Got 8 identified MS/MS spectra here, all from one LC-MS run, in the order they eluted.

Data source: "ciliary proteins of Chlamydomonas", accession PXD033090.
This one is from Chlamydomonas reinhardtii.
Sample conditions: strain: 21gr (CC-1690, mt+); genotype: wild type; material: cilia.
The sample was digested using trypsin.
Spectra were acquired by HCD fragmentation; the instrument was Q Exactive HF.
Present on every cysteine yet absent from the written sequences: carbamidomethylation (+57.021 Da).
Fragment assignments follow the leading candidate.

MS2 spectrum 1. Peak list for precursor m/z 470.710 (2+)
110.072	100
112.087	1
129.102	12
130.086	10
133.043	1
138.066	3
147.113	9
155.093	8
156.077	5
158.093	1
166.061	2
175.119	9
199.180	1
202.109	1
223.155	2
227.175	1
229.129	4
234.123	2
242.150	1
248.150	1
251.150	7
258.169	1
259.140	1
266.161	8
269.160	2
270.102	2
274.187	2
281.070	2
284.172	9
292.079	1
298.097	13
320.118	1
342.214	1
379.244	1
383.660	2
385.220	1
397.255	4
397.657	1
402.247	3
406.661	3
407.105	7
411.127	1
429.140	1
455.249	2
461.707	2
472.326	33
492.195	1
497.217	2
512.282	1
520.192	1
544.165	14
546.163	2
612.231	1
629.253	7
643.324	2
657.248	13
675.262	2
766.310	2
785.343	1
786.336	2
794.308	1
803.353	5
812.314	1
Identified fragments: 147.11 -> y1, 284.17 -> y2, 397.26 -> y3, 512.28 -> y4, 643.32 -> y5, 803.35 -> y6, 298.10 -> b2, 429.14 -> b3, 544.17 -> b4, 657.25 -> b5, 794.31 -> b6, 397.66 -> b6^2, 129.10 -> y1-H2O, 130.09 -> y1-NH3, 266.16 -> y2-H2O, 379.24 -> y3-H2O, 785.34 -> y6-H2O, 411.13 -> b3-H2O, 270.10 -> a2, 629.25 -> a5, 766.31 -> a6, 461.71 -> precursor-H2O^2, 223.16 -> internal-LH-CO, 251.15 -> internal-LH, 292.08 -> internal-CM, 407.11 -> internal-CMD, 497.22 -> internal-MDLH, 520.19 -> internal-CMDL, 110.07 -> imm. H, 133.04 -> imm. C(cam)
Plausible peptides: {"HCMDLHK": 0.99}
Organism: Chlamydomonas reinhardtii

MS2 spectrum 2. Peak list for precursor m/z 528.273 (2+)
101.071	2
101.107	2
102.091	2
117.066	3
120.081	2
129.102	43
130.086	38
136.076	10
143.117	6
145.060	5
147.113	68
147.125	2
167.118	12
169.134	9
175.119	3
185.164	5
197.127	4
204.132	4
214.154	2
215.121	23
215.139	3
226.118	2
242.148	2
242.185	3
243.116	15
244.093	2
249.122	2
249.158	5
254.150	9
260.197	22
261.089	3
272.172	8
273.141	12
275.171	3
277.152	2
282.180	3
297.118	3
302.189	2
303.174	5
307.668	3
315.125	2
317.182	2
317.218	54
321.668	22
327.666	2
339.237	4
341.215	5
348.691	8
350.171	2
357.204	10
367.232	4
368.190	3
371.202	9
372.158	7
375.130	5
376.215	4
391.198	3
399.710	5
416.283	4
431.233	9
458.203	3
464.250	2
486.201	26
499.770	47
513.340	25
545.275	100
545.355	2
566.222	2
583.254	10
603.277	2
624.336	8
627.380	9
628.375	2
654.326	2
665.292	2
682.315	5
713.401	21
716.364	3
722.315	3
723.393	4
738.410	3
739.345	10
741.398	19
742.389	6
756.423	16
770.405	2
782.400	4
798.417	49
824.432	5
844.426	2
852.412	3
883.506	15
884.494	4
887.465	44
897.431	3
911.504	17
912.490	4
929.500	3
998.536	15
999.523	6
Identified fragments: 147.11 -> y1, 204.13 -> y2, 275.17 -> y3, 376.22 -> y4, 624.34 -> y6, 723.39 -> y7, 145.06 -> b2, 852.41 -> b9, 129.10 -> y1-H2O, 130.09 -> y1-NH3, 315.13 -> b4-H2O, 117.07 -> a2, 101.11 -> imm. K, 120.08 -> imm. F
Plausible peptides: {"SGSTVTFTAGK": 0.90}
Organism: Chlamydomonas reinhardtii

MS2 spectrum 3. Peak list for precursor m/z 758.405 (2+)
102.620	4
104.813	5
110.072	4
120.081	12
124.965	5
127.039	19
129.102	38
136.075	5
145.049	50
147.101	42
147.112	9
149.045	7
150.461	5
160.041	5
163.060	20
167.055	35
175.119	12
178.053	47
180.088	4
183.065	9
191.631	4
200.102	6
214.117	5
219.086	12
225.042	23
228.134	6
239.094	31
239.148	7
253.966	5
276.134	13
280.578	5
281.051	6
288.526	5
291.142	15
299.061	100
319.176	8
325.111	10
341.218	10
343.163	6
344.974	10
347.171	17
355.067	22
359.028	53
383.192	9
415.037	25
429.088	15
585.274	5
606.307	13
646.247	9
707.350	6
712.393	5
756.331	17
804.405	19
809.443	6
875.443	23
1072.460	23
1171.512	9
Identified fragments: 147.11 -> y1, 606.31 -> y6, 707.35 -> y7, 804.41 -> y8, 875.44 -> y9, 712.39 -> b7, 809.44 -> b8, 129.10 -> y1-H2O
Plausible peptides: {"KNLDAVAPTPSTSSK": 0.90}
Organism: Chlamydomonas reinhardtii

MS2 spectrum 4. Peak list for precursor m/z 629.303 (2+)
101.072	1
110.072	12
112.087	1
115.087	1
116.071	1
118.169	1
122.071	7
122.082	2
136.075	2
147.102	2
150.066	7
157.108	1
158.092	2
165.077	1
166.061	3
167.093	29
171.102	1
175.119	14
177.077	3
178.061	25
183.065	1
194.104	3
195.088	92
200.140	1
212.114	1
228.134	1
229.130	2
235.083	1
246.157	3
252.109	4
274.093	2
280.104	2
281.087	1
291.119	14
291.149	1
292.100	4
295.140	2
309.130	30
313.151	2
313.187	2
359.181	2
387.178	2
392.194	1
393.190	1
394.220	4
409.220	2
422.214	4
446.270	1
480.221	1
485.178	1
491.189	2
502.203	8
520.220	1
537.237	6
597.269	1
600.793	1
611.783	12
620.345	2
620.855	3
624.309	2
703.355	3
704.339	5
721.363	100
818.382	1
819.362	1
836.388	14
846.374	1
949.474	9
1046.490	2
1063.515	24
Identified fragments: 175.12 -> y1, 246.16 -> y2, 409.22 -> y3, 624.31 -> y5, 721.36 -> y6, 836.39 -> y7, 949.47 -> y8, 1063.52 -> y9, 600.79 -> y10^2, 195.09 -> b2, 309.13 -> b3, 422.21 -> b4, 537.24 -> b5, 157.11 -> y1-H2O, 158.09 -> y1-NH3, 229.13 -> y2-NH3, 392.19 -> y3-NH3, 703.36 -> y6-H2O, 704.34 -> y6-NH3, 818.38 -> y7-H2O, 819.36 -> y7-NH3, 1046.49 -> y9-NH3, 177.08 -> b2-H2O, 291.12 -> b3-H2O, 520.22 -> b5-NH3, 167.09 -> a2, 394.22 -> a4, 200.14 -> internal-NI-CO, 228.13 -> internal-NI, 252.11 -> internal-HN, 295.14 -> internal-PSQ-H2O, 313.15 -> internal-PSQ, 480.22 -> internal-HNID, 101.07 -> imm. Q, 110.07 -> imm. H, 112.09 -> imm. R-NH3, 136.08 -> imm. Y
Plausible peptides: {"GHNIDPSQYAR": 0.99}
Organism: Chlamydomonas reinhardtii

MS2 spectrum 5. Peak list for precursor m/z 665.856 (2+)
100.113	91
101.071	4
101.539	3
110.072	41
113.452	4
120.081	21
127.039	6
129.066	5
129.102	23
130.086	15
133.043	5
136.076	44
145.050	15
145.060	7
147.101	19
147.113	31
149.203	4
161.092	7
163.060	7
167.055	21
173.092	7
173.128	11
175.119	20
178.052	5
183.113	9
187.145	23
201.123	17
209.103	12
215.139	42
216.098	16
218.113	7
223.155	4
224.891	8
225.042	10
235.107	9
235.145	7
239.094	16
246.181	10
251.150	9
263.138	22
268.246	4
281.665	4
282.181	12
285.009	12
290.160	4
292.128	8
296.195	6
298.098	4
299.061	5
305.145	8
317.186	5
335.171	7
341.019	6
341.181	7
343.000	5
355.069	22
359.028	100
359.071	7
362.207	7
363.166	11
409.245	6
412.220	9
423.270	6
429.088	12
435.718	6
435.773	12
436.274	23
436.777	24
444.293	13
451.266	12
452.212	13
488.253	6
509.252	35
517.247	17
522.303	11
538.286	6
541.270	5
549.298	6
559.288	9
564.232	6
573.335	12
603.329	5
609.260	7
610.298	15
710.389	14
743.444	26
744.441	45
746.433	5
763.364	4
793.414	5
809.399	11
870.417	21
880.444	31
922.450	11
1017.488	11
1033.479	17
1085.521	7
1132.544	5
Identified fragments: 147.11 -> y1, 246.18 -> y2, 409.25 -> y3, 538.29 -> y4, 809.40 -> y7, 880.44 -> y8, 1017.49 -> y9, 509.25 -> y9^2, 201.12 -> b2, 451.27 -> b4, 522.30 -> b5, 793.41 -> b8, 922.45 -> b9, 1085.52 -> b10, 129.10 -> y1-H2O, 130.09 -> y1-NH3, 183.11 -> b2-H2O, 296.20 -> b3-H2O, 173.13 -> a2, 423.27 -> a4, 110.07 -> imm. H, 136.08 -> imm. Y
Plausible peptides: {"VTIHAVGDEYVK": 0.99}
Organism: Chlamydomonas reinhardtii

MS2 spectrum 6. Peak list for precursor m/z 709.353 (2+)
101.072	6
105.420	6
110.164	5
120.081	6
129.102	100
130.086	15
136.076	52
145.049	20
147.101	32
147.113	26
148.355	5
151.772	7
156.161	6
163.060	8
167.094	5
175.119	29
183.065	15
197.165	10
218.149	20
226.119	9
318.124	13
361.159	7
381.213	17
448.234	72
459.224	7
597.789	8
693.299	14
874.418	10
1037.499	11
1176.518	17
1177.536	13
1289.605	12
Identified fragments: 147.11 -> y1, 218.15 -> y2, 381.21 -> y3, 1176.52 -> y9, 1289.61 -> y10, 1037.50 -> b8, 129.10 -> y1-H2O, 130.09 -> y1-NH3, 136.08 -> imm. Y
Plausible peptides: {"KLETDTWYYAK": 0.99}
Organism: Chlamydomonas reinhardtii

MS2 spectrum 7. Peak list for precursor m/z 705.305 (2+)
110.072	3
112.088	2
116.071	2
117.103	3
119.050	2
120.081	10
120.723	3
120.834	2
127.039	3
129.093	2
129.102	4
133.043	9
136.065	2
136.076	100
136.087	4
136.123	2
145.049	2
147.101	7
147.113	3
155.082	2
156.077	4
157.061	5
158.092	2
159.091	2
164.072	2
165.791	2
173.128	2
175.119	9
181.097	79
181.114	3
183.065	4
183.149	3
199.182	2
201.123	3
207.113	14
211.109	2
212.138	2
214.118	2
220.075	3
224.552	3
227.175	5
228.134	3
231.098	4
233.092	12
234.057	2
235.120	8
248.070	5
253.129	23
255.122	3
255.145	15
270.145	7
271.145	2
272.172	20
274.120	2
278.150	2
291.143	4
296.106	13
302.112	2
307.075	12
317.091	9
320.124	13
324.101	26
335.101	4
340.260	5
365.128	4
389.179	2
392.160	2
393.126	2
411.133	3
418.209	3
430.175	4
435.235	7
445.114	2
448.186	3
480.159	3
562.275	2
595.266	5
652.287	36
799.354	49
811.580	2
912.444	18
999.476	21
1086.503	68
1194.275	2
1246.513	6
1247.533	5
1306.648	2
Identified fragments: 175.12 -> y1, 272.17 -> y2, 435.24 -> y3, 595.27 -> y4, 652.29 -> y5, 799.35 -> y6, 912.44 -> y7, 999.48 -> y8, 1086.50 -> y9, 324.10 -> b2, 411.13 -> b3, 158.09 -> y1-NH3, 255.15 -> y2-NH3, 418.21 -> y3-NH3, 393.13 -> b3-H2O, 480.16 -> b4-H2O, 296.11 -> a2, 173.13 -> internal-SL-CO, 201.12 -> internal-SL, 220.08 -> internal-CS-CO, 248.07 -> internal-CS, 317.09 -> internal-CSS-H2O, 335.10 -> internal-CSS, 365.13 -> internal-FGC, 448.19 -> internal-CSSL, 112.09 -> imm. R-NH3, 120.08 -> imm. F, 133.04 -> imm. C(cam), 136.08 -> imm. Y
Plausible peptides: {"YCSSLFGCYPR": 0.99}
Organism: Chlamydomonas reinhardtii

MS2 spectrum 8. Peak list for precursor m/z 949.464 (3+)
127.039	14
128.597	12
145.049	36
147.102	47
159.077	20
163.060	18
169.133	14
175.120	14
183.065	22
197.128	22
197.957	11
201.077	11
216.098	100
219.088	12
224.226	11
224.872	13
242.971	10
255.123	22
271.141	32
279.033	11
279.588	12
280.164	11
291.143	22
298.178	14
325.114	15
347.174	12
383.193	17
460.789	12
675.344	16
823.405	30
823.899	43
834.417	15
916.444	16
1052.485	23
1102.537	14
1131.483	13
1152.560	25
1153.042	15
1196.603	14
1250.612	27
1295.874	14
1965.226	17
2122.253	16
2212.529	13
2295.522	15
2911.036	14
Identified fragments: 175.12 -> y1, 675.34 -> y7, 1196.60 -> y12, 823.41 -> y16^2, 916.44 -> y17^2, 1152.56 -> y22^2, 1250.61 -> y24^2, 159.08 -> b2, 216.10 -> b3, 271.14 -> internal-VGN, 280.16 -> internal-PVT-H2O, 298.18 -> internal-PVT, 823.90 -> y16^2+i
Plausible peptides: {"SAGMPVTVGNTWPSHQHEAALSSPTAGR": 0.90}
Organism: Chlamydomonas reinhardtii